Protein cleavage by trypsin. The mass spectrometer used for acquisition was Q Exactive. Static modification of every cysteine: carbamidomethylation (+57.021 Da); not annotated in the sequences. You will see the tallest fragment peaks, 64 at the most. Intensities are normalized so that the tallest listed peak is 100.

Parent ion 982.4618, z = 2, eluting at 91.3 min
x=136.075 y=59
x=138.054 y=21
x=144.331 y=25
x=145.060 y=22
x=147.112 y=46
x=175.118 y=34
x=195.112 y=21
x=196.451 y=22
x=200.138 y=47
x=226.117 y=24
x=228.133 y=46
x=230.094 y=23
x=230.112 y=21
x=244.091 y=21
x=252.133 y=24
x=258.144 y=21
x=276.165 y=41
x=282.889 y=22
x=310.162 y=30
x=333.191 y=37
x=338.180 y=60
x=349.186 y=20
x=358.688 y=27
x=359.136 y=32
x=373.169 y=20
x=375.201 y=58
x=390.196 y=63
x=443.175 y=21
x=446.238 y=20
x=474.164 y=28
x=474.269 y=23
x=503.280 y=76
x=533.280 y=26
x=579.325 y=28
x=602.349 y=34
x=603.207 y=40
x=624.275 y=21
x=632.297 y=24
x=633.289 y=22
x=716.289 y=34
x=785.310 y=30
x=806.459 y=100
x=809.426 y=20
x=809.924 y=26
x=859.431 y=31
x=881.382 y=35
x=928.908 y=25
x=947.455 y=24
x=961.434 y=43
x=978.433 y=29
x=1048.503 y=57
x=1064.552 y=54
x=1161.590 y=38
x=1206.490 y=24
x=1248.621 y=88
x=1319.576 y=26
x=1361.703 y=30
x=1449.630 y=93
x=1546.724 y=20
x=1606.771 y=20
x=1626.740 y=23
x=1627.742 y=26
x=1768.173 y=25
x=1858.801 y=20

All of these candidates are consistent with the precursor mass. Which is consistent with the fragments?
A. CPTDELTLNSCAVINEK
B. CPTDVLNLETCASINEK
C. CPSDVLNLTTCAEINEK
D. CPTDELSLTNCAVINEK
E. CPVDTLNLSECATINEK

D, sequence CPTDELSLTNCAVINEK. b and y ions matched: 10 for A, 5 for B, 3 for C, 13 for D and 3 for E.

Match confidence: 0.99
Assignments: {"y1": 147.112, "y3": 390.196, "y4": 503.280, "y5": 602.349, "y8": 947.455, "y9": 1048.503, "y10": 1161.590, "y11": 1248.621, "y12": 1361.703, "b3": 359.136, "b4": 474.164, "b5": 603.207, "b6": 716.289, "y2-H2O": 258.144, "y3-NH3": 373.169, "b7-H2O": 785.310, "a2": 230.094, "int(PTDE)": 443.175}